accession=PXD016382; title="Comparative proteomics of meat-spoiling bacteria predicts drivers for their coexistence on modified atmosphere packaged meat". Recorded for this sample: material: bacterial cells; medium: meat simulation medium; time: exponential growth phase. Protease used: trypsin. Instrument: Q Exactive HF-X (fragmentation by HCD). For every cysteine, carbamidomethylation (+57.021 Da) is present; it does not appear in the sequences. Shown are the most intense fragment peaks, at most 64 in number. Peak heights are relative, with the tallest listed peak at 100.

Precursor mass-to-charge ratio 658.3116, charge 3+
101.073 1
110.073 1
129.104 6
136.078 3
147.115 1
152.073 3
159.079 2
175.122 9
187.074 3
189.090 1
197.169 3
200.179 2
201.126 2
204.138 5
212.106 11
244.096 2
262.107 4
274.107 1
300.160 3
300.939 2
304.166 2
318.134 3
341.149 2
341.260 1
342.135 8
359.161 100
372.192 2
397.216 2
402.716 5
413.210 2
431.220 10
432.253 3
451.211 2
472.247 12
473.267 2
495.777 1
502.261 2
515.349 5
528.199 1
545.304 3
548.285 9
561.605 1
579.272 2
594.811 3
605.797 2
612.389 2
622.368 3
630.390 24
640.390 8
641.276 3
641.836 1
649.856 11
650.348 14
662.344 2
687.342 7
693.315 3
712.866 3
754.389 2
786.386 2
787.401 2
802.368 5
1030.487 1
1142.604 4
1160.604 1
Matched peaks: 650.348 -> y5; 175.122 -> y1; 548.285 -> y10^2+; 402.716 -> y7^2+; 712.866 -> y13^2+; 605.797 -> y11^2+; 754.389 -> y14-CH4SO^2+; 787.401 -> y7-NH3; 786.386 -> y14^2+; 662.344 -> y12^2+; 159.079 -> b2; 110.073 -> Imm-H; 274.107 -> b3; 101.073 -> Imm-Q
Peptide: TGDQM[Oxidation]TLDGPHPGGDFRR - probable, 90%
Modified residues: oxidation on M5; Precursor error: +13.8 ppm; Share of listed intensity explained: 16%; Neutral mass: 1971.913 Da; Cleavage: one end was not made by the enzyme; Order not shown by the fragments: T1-G2, G9-H11, P12-G13, G14-R17